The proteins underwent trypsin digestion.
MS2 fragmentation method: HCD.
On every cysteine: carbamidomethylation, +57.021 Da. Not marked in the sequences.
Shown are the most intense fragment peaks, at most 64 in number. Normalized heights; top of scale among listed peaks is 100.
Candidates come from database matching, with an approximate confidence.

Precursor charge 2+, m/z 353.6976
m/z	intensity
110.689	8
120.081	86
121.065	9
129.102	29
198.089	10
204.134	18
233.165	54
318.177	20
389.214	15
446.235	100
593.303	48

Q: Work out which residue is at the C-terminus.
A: Lysine, symbol K.

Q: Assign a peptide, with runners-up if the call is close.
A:
1) LFGAGGGK: 99%

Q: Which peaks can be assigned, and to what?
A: {"imm F": 120.081, "y1-H2O": 129.102, "y2": 204.134, "a2": 233.165, "b3": 318.177, "b4": 389.214, "b5": 446.235, "y7": 593.303}